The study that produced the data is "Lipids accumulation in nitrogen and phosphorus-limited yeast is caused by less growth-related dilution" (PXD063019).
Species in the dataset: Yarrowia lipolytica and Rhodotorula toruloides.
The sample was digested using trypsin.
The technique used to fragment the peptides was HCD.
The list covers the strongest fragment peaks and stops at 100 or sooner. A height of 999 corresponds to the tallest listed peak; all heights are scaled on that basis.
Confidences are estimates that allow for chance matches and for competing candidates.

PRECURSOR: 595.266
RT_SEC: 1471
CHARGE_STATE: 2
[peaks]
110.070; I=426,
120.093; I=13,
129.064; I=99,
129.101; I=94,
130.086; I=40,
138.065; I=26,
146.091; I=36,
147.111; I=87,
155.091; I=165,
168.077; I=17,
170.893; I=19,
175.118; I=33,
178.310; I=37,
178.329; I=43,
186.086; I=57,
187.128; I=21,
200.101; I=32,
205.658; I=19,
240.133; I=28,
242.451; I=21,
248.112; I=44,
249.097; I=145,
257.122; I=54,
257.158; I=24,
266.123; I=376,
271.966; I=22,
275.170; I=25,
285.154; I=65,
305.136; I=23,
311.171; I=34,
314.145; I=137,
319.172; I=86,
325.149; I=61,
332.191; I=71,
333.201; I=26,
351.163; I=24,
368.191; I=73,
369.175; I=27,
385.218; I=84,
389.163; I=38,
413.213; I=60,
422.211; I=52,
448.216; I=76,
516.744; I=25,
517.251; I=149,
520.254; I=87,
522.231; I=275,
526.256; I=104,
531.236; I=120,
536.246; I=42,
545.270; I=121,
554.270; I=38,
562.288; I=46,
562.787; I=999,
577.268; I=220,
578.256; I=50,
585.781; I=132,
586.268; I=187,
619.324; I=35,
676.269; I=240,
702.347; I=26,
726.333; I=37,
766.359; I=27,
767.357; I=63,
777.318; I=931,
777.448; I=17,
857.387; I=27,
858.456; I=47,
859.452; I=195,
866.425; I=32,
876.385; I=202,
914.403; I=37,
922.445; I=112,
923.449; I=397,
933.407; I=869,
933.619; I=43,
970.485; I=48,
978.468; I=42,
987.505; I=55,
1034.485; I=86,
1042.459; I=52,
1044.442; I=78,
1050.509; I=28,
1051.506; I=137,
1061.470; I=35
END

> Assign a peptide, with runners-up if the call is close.
1) GAQGVTC(+125.05)ESGR	very strong

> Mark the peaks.
175.118 y1; 319.172 y3; 448.216 y4; 676.269 y5; 777.318 y6; 389.163 y6++; 876.385 y7; 933.407 y8; 1061.470 y9; 531.236 y9++; 129.064 b2; 257.122 b3; 314.145 b4; 413.213 b5; 1044.442 y9-NH3; 522.231 y9-H2O++; 385.218 a5; 285.154 internal-QGV

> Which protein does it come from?
Protein CPL1-like domain-containing protein (Rt10032_c18g5958, A0A511KNN2, Rhodotorula toruloides), residues 287 to 297 (other genes whose proteins hold it: 2).

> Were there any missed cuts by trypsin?
Zero.

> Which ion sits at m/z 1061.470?
You are looking at y9 at m/z 1061.470, which corresponds to the last 9 residues (QGVTCESGR), charge 1+.

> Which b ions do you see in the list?
b2, b3, b4 and b5.